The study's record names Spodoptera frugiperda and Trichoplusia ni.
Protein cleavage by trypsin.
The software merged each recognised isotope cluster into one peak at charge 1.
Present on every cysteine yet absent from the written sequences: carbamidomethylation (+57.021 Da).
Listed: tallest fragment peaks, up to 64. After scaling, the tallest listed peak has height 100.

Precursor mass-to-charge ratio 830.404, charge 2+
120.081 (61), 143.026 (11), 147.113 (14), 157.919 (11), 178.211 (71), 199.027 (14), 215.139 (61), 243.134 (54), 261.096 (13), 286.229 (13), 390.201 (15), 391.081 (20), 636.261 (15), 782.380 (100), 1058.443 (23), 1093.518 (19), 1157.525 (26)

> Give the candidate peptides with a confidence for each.
1. ELFLVEM[Oxidation]PEDFFK (confidence 99%)

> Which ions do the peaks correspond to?
| m/z | ion |
|---|---|
| 120.081 | imm. F |
| 147.113 | y1 |
| 215.139 | a2 |
| 243.134 | b2 |
| 390.201 | b3 |
| 782.380 | y6 |
| 1058.443 | y8 |
| 1093.518 | y9-CH4SO |
| 1157.525 | y9 |

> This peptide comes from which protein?
Histone PARylation factor 1 (LOC113508537, A0A7E5X2L5, Trichoplusia ni), residues 120 to 132.

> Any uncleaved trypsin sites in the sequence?
Zero missed sites.

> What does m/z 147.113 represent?
The ion observed at m/z 147.113 is y1. It represents the last residue (K), charge 1+.

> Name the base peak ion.
Ion y6 is the peak at m/z 782.380: the last 6 residues (PEDFFK), charge 1+.